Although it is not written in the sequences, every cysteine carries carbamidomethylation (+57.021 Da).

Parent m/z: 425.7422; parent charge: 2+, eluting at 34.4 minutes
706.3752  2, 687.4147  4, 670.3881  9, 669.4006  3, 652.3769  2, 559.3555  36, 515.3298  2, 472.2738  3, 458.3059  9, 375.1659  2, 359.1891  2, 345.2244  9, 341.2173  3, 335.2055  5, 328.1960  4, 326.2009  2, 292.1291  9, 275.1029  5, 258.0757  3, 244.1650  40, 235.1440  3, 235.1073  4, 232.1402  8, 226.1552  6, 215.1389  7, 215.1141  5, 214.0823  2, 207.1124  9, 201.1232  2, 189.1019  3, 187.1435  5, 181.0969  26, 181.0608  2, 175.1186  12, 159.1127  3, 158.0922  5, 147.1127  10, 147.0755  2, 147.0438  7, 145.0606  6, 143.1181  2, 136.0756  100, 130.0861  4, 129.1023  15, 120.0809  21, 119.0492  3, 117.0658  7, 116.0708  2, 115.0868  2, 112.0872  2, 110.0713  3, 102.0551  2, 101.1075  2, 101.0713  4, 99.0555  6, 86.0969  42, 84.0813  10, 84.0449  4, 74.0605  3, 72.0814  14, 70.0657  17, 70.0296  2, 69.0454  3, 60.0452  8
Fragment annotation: 175.1186 = y1 +R, 232.1402 = y2 +G, 345.2244 = y3 +I, 458.3059 = y4 +L, 559.3555 = y5 +T, 687.4147 = y6 +Q, 292.1291 = b2 +YQ, 158.0922 = y1-NH3, 215.1141 = y2-NH3, 328.1960 = y3-NH3, 669.4006 = y6-H2O, 670.3881 = y6-NH3, 335.2055 = y6-H2O++, 275.1029 = b2-NH3, 375.1659 = b3-H2O, 187.1435 = int TL-CO, 215.1389 = int TL, 74.0605 = imm. T, 84.0449 = imm. Q-NH3, 86.0969 = imm. L/I, 101.0713 = imm. Q, 112.0872 = imm. R-NH3, 136.0756 = imm. Y
First choice: YQTLIGR
Match confidence: 50%
Also possible: YQTIIGR, probability 50%
Leucine and isoleucine cannot be told apart here.

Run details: The digesting enzyme was trypsin. Instrument: Q Exactive, HCD.